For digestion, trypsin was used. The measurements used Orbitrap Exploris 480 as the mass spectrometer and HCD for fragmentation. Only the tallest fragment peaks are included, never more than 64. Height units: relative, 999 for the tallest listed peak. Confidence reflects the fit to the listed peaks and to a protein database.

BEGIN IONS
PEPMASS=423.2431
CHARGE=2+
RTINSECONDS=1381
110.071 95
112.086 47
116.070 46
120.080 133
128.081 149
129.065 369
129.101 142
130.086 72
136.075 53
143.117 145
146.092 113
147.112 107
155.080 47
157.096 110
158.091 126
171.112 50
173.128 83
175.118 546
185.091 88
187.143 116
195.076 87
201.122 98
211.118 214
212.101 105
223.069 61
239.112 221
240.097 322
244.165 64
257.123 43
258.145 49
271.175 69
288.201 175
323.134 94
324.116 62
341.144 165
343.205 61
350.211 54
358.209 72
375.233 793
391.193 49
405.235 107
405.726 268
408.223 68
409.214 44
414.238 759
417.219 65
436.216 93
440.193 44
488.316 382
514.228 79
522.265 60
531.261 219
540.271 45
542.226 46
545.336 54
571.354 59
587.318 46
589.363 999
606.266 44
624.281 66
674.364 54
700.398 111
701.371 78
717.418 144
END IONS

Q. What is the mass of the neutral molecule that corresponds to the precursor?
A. M = (m/z − 1.00728) × 2 = 844.472 Da.

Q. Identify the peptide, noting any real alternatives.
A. QQTLSLR, 99%

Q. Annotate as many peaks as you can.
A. y5 (589.363) | y3 (375.233) | precursor-H2O²⁺ (414.238) | y1 (175.118) | y4 (488.316) | b2-NH3 (240.097) | b2-H2O (239.112) | y2 (288.201) | b3-NH3 (341.144) | y6 (717.418) | y1-NH3 (158.091) | y6-NH3 (700.398) | int LS (201.122) | int LS-CO (173.128) | y3-NH3 (358.209) | y2-NH3 (271.175) | y5-H2O (571.354) | y6-H2O²⁺ (350.211) | imm. R-NH3 (112.086) | b5-H2O (540.271) | b2 (257.123)